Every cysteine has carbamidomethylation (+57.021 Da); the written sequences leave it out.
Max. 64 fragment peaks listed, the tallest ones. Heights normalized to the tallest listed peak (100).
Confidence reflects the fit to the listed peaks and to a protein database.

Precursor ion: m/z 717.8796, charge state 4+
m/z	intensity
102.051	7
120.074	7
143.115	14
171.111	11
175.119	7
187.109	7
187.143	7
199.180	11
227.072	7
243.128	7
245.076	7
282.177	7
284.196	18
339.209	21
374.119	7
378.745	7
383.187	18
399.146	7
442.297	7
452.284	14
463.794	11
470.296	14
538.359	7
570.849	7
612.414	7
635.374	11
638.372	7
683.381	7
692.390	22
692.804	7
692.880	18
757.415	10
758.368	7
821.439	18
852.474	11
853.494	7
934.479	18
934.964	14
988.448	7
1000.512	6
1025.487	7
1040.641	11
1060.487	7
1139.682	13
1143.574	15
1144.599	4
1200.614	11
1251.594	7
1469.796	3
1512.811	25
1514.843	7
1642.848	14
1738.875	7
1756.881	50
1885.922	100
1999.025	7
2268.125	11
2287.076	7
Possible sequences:
1. GLLSVIGETIEDEEDEVNGIVLNVRR (almost certain, 99%)
Modifications: none | Chemical formula: C122H206N34O45 | Error: +0.6 ppm | Intensity explained: 60% | Measured neutral mass: 2867.489 Da | Order not shown by the fragments: G1-L2, S4-V5, G7-T9, D15-E16, G19-I20, V21-R25
Annotation: 171.11 (b2) | 175.12 (y1) | 187.11 (internal SV) | 245.08 (internal ED) | 284.20 (b3) | 374.12 (internal EDE) | 378.75 (y6++) | 452.28 (b5-H2O) | 463.79 (y8++) | 470.30 (b5) | 683.38 (y12-H2O++) | 692.39 (y12++) | 821.44 (y14++) | 852.47 (b9-H2O) | 934.48 (y16-H2O++) | 934.96 (y16-NH3++) | 1040.64 (y9) | 1139.68 (y10) | 1143.57 (y20++) | 1512.81 (y13) | 1738.88 (y15-H2O) | 1756.88 (y15) | 1885.92 (y16) | 1999.03 (y17) | 2268.13 (y20-H2O)

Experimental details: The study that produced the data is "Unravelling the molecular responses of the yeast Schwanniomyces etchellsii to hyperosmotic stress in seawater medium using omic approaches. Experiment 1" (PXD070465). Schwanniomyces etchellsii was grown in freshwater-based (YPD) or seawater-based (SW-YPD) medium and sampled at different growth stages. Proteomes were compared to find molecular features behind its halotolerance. Recorded for this sample: organism: Schwanniomyces etchellsii; strain: CECT 11406; material: yeast cells. The protein sample was treated with trypsin for digestion. The spectra were recorded on TripleTOF 6600+.